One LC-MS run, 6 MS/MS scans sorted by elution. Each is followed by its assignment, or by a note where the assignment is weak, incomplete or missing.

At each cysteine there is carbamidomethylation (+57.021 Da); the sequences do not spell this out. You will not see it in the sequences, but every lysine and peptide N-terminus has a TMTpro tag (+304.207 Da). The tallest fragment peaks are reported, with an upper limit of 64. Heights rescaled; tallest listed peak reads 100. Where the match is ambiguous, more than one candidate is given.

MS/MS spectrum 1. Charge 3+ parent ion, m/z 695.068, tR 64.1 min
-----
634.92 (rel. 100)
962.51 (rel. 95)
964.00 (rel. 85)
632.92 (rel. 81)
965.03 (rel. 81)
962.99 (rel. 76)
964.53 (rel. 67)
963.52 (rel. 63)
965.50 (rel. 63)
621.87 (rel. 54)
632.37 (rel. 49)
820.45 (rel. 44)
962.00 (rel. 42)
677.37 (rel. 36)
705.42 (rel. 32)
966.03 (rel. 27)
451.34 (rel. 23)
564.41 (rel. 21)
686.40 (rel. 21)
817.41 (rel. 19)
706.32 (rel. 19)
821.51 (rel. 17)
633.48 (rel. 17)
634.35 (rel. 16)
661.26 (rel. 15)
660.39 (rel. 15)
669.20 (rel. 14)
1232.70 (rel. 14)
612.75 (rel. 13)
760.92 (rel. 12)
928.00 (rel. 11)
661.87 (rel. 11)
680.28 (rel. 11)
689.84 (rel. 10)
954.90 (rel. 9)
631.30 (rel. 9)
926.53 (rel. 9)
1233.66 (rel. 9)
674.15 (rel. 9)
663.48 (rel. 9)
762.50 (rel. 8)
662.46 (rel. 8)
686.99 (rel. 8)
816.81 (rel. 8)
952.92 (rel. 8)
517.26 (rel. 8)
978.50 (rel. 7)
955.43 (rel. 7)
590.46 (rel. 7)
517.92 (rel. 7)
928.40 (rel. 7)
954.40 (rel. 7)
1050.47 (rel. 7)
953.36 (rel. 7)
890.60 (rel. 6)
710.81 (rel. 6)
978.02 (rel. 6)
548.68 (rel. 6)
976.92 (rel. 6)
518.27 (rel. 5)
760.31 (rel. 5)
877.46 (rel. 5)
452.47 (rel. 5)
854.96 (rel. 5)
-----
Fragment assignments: y1 451.34; y1 M+1 452.47; y2 564.41; b3 590.46; y8^2 632.37; b9^2 661.26; y3 663.48; y9^2 689.84; b4 705.42; b4 M+1 706.32; b10^2 710.81; b11^2 760.31; y4 762.50; b12^2 817.41; b5 820.45; b5 M+1 821.51; y5 877.46; b7 1050.47
Sequence: ATLDDTERDVVIK, 90%
Mods: only the fixed ones; Source protein: RND multidrug efflux transporter, Acriflavin resistance protein (KY5_2148c, A0A291Q6M6)

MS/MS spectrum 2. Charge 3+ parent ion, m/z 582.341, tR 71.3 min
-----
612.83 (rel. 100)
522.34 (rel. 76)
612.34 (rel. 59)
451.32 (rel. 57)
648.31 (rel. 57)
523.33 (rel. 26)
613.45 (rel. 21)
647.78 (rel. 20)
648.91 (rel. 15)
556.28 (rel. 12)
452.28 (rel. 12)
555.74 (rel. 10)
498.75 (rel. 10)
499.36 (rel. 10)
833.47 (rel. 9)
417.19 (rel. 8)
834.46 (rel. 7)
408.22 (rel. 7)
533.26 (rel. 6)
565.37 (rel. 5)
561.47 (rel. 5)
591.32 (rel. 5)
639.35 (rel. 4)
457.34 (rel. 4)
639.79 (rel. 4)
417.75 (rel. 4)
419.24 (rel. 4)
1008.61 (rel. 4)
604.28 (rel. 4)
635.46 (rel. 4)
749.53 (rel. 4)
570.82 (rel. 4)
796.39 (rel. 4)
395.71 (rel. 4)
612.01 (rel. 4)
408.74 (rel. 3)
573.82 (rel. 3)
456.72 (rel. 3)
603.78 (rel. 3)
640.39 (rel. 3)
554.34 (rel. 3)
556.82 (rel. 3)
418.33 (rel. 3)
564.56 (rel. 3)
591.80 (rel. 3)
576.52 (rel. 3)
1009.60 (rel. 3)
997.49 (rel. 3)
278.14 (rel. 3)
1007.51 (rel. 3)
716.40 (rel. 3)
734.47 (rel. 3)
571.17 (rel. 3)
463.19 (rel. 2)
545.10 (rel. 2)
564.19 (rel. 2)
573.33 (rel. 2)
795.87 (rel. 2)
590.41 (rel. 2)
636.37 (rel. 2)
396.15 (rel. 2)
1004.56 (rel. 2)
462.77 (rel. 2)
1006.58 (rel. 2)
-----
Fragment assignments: b6^2 417.19; y1 451.32; y1 M+1 452.28; b7^2 498.75; y2 522.34; y2 M+1 523.33; b8^2 556.28; b3 590.41; b9^2 612.83; y3 635.46; y3 M+1 636.37; b10^2 648.31; b5 734.47; y4 749.53; b6 833.47
Sequence: DVAGSVYNLAK, 99%
Mods: only the fixed ones; Source protein: Nucleoside ABC transporter, periplasmic nucleoside-binding protein (KY5_5018, A0A291QET9)

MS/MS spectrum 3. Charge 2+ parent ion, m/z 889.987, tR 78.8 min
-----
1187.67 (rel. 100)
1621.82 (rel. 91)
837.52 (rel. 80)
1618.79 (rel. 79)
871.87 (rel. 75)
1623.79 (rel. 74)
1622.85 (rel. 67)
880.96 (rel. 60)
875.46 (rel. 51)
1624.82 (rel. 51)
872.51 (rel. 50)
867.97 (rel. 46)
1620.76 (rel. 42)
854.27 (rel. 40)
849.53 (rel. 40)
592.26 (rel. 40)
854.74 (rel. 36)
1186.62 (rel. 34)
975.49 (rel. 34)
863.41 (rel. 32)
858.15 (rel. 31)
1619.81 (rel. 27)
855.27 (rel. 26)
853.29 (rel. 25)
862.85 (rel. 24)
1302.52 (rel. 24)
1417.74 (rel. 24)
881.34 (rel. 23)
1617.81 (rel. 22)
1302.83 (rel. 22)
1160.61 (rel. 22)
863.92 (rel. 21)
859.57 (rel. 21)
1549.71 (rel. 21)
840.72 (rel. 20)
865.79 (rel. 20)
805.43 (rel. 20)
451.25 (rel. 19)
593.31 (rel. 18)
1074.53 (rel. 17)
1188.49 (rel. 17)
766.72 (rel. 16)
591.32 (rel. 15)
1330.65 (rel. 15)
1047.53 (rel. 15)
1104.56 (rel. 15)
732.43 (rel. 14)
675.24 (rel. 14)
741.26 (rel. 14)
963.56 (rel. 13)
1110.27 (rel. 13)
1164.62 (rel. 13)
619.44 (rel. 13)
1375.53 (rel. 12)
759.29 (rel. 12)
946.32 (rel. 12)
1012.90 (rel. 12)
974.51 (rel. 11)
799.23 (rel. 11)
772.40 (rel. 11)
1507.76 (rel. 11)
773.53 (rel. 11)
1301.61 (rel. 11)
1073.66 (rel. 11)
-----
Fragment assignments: a4 591.32; b4 619.44; y6 675.24; b5 732.43; a6 805.43; y8 875.46; p-18^2 880.96; y9 946.32; b8 975.49; y10 1047.53; b9 1104.56; y11 1160.61; y13 1330.65; y14 1417.74
Sequence: GSGIITAAEVGTWGR, 90%
Mods: only the fixed ones; Source protein: Decarboxylase (KY5_2967c, A0A291Q925)

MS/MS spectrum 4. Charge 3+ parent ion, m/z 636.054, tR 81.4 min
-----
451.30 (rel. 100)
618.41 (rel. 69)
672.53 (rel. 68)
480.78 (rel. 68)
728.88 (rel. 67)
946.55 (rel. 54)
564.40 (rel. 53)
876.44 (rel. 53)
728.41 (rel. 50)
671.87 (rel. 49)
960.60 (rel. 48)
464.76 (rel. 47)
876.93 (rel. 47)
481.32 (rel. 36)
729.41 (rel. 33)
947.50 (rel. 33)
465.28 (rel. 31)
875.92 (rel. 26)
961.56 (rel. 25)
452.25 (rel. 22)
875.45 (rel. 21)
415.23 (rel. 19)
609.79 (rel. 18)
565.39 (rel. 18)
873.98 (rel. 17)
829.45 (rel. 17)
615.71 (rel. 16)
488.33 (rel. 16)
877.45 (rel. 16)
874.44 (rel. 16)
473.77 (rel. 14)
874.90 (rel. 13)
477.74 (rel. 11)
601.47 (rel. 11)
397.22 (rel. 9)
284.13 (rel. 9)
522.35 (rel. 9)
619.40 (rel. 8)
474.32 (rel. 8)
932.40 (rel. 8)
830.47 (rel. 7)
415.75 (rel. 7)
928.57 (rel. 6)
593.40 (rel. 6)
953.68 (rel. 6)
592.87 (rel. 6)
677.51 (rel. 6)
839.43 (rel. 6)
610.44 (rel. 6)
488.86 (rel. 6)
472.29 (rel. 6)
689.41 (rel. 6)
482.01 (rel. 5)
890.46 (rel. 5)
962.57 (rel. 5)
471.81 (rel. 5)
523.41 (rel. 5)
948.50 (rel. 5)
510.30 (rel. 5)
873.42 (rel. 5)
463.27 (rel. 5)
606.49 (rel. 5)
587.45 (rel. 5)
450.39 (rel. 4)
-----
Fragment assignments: b6-18^2 415.23; y1 451.30; y1 M+1 452.25; b7-18^2 464.76; b7^2 473.77; y6^2 480.78; b8^2 522.35; y2 564.40; y2 M+1 565.39; b10^2 615.71; b11^2 671.87; y3 677.51; b12^2 728.88; b6-18 829.45; b6-18 M+1 830.47; b7-18 928.57; b7 946.55; b7 M+1 947.50; y6 960.60; y6 M+1 961.56
Sequence: EVVAGSVPADLLK, 90%
Mods: only the fixed ones; Source protein: Uncharacterized protein (KY5_2359c, A0A291Q7B8)

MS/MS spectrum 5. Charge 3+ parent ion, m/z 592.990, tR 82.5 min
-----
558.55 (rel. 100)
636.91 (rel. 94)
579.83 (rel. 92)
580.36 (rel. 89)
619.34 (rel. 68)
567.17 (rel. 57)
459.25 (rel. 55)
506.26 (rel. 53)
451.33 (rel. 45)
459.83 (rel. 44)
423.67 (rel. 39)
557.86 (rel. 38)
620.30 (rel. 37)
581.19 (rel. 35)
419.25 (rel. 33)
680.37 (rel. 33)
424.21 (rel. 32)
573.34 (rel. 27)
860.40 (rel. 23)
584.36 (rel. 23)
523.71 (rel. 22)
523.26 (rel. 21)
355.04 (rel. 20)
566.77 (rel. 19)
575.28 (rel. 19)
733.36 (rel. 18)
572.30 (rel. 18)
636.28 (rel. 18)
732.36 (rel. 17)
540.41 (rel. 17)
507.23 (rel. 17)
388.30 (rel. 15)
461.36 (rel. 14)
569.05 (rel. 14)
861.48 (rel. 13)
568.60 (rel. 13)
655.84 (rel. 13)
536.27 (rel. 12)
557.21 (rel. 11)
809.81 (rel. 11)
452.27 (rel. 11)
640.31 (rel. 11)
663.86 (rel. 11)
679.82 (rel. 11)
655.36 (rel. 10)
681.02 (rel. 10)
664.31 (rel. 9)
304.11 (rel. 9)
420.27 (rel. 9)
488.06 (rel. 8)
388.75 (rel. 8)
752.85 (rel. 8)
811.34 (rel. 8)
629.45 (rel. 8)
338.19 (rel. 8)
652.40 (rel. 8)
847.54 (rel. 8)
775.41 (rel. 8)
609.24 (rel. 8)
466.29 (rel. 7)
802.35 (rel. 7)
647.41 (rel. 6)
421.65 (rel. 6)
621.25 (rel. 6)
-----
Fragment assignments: y2 304.11; y3 419.25; y3 M+1 420.27; b6^2 459.25; b2 461.36; y8^2 466.29; y4 506.26; y4 M+1 507.23; b7^2 523.26; b8^2 579.83; y5 619.34; b3-18 629.45; b3 647.41; b10^2 680.37; y6 732.36; b4 775.41; b12^2 802.35; y7 860.40; y7 M+1 861.48
Sequence: GVWQAAQIISDER, 90%
Mods: only the fixed ones; Source protein: Lipoprotein (KY5_3823, A0A291QAW0)

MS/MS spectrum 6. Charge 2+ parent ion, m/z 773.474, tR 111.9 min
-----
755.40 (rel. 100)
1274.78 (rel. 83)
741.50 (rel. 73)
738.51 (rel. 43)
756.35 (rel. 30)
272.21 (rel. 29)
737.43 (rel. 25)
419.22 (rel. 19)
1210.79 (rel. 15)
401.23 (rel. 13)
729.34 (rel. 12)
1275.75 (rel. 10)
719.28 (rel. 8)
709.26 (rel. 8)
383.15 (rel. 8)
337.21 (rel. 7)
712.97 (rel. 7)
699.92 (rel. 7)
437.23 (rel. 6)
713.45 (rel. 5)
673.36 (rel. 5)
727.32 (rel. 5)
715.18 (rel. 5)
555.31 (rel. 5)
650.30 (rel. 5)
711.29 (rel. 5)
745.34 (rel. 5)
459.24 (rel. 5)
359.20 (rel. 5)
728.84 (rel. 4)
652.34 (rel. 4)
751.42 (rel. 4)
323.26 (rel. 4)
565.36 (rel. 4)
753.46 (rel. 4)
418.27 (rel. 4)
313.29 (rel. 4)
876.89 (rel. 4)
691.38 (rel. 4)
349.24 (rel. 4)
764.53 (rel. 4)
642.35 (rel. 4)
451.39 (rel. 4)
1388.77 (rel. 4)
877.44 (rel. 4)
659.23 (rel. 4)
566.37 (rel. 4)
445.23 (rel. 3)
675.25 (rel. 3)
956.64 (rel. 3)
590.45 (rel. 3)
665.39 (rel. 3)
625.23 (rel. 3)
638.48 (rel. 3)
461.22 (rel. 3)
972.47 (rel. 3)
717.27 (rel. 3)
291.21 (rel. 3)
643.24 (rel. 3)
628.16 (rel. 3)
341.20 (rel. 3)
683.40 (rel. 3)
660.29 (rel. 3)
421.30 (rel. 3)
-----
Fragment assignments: y2 272.21; b1 418.27; y6 642.35; a3 650.30; y7-18 737.43; y7-17 738.51; y7 755.40; y7 M+1 756.35; p-18^2 764.53; b9 1274.78; b9 M+1 1275.75
Sequence: LLM[+15.9949]LIAALDPR, 25%

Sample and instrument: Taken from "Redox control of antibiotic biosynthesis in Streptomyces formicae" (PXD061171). This one is from Streptomyces formicae. The digest was prepared with trypsin. The instrument was Orbitrap Eclipse, and the fragmentation method was CID. Fragment m/z values are accurate only to about 0.5.